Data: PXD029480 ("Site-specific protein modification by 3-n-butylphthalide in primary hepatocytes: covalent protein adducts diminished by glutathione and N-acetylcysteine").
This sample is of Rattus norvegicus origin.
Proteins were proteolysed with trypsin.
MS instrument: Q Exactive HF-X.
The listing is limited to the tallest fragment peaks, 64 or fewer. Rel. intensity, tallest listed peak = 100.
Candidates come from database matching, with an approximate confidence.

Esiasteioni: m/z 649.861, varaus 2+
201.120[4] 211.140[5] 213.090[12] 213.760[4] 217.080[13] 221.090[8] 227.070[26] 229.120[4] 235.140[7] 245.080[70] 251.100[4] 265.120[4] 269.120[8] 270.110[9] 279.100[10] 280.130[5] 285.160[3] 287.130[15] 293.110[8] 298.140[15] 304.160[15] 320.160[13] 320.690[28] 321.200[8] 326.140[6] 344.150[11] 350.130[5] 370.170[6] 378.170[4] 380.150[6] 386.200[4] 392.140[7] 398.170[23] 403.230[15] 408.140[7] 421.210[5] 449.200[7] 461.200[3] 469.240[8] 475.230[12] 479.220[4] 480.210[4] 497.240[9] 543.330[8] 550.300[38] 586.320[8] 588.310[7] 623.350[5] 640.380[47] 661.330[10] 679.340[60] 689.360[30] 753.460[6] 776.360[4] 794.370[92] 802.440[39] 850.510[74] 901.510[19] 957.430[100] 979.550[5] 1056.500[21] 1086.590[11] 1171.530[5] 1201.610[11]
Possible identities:
1. VGYEPLPPTIGR: 80%
2. something unlisted: 20%
Precursor neutral mass: 1297.707 Da
Labelled peaks:
320.160  b_3
320.690  y_6 2+
421.210  a_4
449.200  b_4
543.330  y_5
623.350  y_6-NH3
640.380  y_6
753.460  y_7
850.510  y_8
979.550  y_9